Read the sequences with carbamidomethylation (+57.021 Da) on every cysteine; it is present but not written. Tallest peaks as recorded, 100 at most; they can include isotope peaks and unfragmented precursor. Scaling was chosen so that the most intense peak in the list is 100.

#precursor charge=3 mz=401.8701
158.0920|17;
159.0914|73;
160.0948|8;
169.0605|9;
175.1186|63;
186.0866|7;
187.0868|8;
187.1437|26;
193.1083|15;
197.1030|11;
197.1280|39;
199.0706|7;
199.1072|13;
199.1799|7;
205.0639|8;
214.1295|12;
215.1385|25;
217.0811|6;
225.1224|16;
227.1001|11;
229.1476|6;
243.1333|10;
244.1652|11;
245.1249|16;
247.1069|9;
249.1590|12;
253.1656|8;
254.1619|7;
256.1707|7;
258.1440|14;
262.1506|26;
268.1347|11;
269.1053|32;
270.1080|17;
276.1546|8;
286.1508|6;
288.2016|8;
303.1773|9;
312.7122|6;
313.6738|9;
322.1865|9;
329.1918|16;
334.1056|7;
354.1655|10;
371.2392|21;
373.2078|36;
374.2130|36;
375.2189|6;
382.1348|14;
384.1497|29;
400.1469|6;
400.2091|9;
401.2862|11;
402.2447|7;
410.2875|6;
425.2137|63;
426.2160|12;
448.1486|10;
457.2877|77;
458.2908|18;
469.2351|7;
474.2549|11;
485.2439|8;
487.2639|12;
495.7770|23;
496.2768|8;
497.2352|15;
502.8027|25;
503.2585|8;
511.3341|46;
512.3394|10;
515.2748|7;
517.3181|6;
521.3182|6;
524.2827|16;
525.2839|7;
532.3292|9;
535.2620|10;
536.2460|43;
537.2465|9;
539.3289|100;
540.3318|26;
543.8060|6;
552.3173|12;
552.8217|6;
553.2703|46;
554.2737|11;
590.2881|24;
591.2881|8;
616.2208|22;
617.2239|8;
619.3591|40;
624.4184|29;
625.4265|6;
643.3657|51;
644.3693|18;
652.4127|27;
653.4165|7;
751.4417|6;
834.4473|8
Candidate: M[Oxidation]GENIWGRPK
Confidence: very strong, 99%
Could also be: none in contention
Modifications: oxidation on M1
Elemental formula: C52H82N16O15S
Calculated mass: 1202.5866 Da
Error: +1.5 ppm
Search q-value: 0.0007
Taxon: Ruegeria pomeroyi
Neutral mass: 1202.588 Da
Order not shown by the fragments: M1-G2, G7-R8, P9-K10
Labelled peaks: imm W 159.09, imm W iso1 160.09, b2 205.06, y4(2+) 229.15, y2 244.17, b3-64 270.11, y5-17(2+) 313.67, y5(2+) 322.19, b3 334.11, b4-64 384.15, b4 448.15, y4 457.29, y4 iso1 458.29, b5-64 497.24, y5 643.37, y5 iso1 644.37
Likely co-fragmented peptide: HMMTDLTPEK/3 at m/z 401.52, with b2 269.11, y2 276.15, y3 373.21, b3 400.15, y4 474.25, b5 616.22

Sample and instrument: The study covers Alteromonas macleodii and Ruegeria pomeroyi DSS-3. Conditions of this sample: strain: DSS-3; material: cells; medium: acetate. Cleaved with trypsin. MS/MS acquired on Orbitrap Fusion.